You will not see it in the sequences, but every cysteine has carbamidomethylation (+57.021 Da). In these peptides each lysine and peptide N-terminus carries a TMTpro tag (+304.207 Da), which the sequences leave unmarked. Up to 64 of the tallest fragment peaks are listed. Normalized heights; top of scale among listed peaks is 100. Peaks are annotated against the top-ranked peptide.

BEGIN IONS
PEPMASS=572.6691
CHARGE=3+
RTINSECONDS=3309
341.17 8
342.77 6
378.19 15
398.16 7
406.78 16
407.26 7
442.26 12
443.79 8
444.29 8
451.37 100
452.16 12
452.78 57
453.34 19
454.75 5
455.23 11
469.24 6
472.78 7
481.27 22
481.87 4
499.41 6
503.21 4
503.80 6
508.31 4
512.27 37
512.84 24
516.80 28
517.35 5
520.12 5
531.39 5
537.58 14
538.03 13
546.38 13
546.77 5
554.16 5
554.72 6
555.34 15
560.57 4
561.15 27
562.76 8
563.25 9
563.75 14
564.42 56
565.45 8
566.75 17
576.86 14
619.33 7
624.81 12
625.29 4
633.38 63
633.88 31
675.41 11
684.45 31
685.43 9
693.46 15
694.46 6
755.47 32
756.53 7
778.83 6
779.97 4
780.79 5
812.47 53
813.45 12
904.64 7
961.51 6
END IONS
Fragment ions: 451.37 y1, 564.42 y2, 693.46 y3, 904.64 y5, 452.78 y5++, 961.51 y6, 481.27 y6++, 516.80 y7++, 442.26 b1, 555.34 b2, 684.45 b3, 342.77 b3++, 755.47 b4, 378.19 b4++, 812.47 b5, 406.78 b5++, 455.23 b6++, 512.27 b7++, 576.86 b8++, 633.38 b9++, 546.38 y2-H2O, 675.41 y3-H2O, 443.79 y5-H2O++, 624.81 b9-NH3++ or b9-H2O++, 566.75 parent-H2O+++, 565.45 y2 M+1, 685.43 b3 M+1, 694.46 y3 M+1, 756.53 b4 M+1, 813.45 b5 M+1
Putative peptide: HLEAGPNELK
Confidence in the match: secure, 99%
Mods: only the fixed ones | Molecular formula: C64[13C]14H128N16[15N]4O22 | Monoisotopic mass: 1714.9863 Da | Precursor error: -0.5 ppm | Explained intensity: 70% | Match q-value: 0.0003 | Order not shown by the fragments: none

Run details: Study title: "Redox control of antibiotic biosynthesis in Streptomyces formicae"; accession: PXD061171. Source species: Streptomyces formicae. Sample conditions: material: whole-cell biomass; medium: SFM agar; time: 5 days growth. enzyme=trypsin. The instrument in this experiment was Orbitrap Eclipse; ions were fragmented by CID. Fragment m/z values are accurate only to about 0.5.